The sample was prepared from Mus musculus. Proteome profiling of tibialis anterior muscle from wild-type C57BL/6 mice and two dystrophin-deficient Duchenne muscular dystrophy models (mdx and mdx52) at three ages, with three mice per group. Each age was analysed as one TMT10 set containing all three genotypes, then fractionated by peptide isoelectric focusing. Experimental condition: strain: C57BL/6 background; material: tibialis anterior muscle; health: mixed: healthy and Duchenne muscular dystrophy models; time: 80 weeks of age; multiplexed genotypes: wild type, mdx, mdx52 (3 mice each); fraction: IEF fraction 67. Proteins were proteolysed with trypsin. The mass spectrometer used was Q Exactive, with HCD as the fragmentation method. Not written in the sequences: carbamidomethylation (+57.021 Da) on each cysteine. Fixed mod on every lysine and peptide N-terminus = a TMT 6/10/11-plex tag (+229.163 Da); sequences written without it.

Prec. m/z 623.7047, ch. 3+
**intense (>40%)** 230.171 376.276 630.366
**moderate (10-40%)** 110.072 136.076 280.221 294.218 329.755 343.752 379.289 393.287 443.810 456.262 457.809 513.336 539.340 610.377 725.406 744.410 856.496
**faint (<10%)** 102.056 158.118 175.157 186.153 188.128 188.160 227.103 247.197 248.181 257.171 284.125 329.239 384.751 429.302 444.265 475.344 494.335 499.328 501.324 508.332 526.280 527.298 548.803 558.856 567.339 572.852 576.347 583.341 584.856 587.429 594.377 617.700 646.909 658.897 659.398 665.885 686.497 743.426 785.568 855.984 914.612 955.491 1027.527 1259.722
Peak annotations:
| m/z | ion |
|---|---|
| 376.276 | y_1 |
| 539.340 | y_2 |
| 610.377 | y_3 |
| 725.406 | y_4 |
| 955.491 | y_6 |
| 587.429 | b_1 |
| 294.218 | b_1++ |
| 686.497 | b_2 |
| 343.752 | b_2++ |
| 785.568 | b_3 |
| 393.287 | b_3++ |
| 914.612 | b_4 |
| 457.809 | b_4++ |
| 508.332 | b_5++ |
| 572.852 | b_6++ |
| 1259.722 | b_7 |
| 630.366 | b_7++ |
| 665.885 | b_8++ |
| 499.328 | b_5-H2O++ |
| 617.700 | parent-H2O+++ |
| 102.056 | immonium E |
| 136.076 | immonium Y |
| 230.171 | whole tag |
Call: KVVETEDAYK
Confidence: very strong, 99%
Modified residues: only the fixed ones
Molecular formula: C76[13C]12H144N15[15N]3O25
Intensity explained: 61%
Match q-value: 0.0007
Protein's organism: Mus musculus
Measured neutral mass: 1868.092 Da
Stretches of unproven order: none